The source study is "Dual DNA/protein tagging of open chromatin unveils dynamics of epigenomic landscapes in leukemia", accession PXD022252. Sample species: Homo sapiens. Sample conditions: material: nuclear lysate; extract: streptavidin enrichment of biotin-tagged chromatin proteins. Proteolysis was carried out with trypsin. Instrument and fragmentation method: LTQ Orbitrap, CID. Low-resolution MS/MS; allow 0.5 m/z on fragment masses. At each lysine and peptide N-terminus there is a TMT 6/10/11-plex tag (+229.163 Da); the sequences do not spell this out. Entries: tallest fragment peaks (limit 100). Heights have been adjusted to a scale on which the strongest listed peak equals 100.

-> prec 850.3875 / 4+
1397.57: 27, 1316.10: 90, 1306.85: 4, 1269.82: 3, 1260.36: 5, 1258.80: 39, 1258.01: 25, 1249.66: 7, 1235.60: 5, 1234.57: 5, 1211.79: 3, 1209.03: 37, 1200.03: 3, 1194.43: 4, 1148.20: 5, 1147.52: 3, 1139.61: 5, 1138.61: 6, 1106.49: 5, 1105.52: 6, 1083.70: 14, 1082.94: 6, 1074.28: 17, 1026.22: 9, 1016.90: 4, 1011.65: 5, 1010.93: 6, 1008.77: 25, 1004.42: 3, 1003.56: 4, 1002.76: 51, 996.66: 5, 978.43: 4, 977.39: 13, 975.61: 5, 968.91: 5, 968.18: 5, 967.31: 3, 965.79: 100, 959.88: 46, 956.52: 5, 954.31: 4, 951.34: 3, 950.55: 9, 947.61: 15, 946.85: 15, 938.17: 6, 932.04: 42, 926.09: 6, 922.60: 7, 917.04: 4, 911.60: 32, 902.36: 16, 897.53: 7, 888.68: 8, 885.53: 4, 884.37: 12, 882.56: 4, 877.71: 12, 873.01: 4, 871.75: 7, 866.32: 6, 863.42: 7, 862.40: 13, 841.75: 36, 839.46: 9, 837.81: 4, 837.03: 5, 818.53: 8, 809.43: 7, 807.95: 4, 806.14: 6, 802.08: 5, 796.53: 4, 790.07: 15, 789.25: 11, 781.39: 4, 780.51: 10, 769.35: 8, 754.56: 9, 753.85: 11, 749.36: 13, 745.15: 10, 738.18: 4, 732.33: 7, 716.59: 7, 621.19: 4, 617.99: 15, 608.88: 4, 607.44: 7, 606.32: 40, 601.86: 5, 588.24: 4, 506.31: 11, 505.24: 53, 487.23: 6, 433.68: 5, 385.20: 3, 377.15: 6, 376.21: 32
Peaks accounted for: 376.21 [y1 +K]; 505.24 [y2 +E]; 606.32 [y3 +T]; 769.35 [y4 +Y]; 884.37 [y5 +D]; 753.85 [y11²⁺]; 789.25 [y12²⁺ +A]; 882.56 [y13²⁺ +W]; 1026.22 [y16²⁺ +DDG]; 1082.94 [y17²⁺ +N]; 1147.52 [y18²⁺ +E]; 749.36 [b4]; 862.40 [b5 +L]; 977.39 [b6 +D]; 1105.52 [b7 +Q]; 1234.57 [b8 +E]; 911.60 [b13²⁺]; 946.85 [b14²⁺ +A]; 1010.93 [b16²⁺ +GA]; 1258.01 [b20²⁺]; 1397.57 [b22²⁺ +DY]; 487.23 [y2-H2O]; 780.51 [y12-H2O²⁺]; 377.15 [y1 M+1]; 607.44 [y3 M+1]; 863.42 [b5 M+1]; 885.53 [y5 M+1]; 978.43 [b6 M+1]; 1106.49 [b7 M+1]
Proposed peptide: EFDQLDQENDDGWAGAHEEVDYTEK
Assignment confidence: high
Also possible: none close
Mods: only the fixed ones
Molecular formula: C141[13C]8H214N34[15N]2O55
Theoretical neutral mass: 3397.5264 Da
Intensity explained: 31%
Bond coverage: 15 of 24
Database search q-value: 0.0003
Protein: Protein PRRC2A (PRRC2A, P48634)
Location: 314-338
Organism: Homo sapiens
Observed mass: 3397.521 Da